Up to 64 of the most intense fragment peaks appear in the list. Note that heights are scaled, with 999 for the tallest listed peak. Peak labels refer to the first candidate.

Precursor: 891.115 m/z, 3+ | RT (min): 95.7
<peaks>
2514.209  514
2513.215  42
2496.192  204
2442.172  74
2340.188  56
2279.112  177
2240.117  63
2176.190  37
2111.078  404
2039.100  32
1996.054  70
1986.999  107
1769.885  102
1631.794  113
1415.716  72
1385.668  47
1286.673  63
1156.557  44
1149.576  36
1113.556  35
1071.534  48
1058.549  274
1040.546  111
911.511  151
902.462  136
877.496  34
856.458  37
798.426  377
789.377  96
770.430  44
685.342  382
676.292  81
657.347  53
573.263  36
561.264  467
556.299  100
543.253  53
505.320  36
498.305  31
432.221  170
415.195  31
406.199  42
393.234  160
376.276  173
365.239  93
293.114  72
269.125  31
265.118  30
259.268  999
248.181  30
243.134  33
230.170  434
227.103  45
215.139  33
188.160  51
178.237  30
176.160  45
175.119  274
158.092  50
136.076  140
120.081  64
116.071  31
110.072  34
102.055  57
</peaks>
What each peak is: y1 +R (175.119) | y4 +GAE (432.221) | y5 +E (561.264) | y6 +D (676.292) | y7 +L (789.377) | y8 +I (902.462) | y11 +LDR (1286.673) | y12 +E (1415.716) | y14 +SE (1631.794) | y17 +LIE (1986.999) | y19 +YE (2279.112) | b1 +[+229.1629]-Y (393.234) | b2 +Y (556.299) | b3 +E (685.342) | b4 +L (798.426) | b5 +I (911.511) | b6 +E (1040.546) | b9 +SEE (1385.668) | b12 +LDR (1769.885) | b14 +IL (1996.054) | b15 +D (2111.078) | b16 +E (2240.117) | y1-NH3 (158.092) | y4-NH3 (415.195) | y5-H2O (543.253) | y10-NH3 (1156.557) | a1 (365.239) | a3 (657.347) | a4 (770.430) | int. EL-CO (215.139) | int. EL (243.134) | int. YE-CO (265.118) | int. YE (293.114) | int. YEL (406.199) | int. LDRI (498.305) | immonium E (102.055) | immonium Y (136.076) | intact tag (230.170)
Proposed peptides:
* [+229.1629]-YYELIESEELDRILDEGAER (confident)
Theoretical neutral mass: 2670.3227 Da | Intensity explained: 62% | Bonds covered: 14 of 19 | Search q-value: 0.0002 | Organism: Bacillus subtilis | Order taken from the database: S7-E8, L10-R12, G17-E19

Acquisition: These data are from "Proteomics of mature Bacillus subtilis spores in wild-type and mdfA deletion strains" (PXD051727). Sample organism: Bacillus subtilis PY79. Sample conditions: strain: PY79; material: mature spores; extract: high pH reversed-phase peptide fraction; fraction: 2. Protease used: trypsin. Instrument used: Orbitrap Fusion.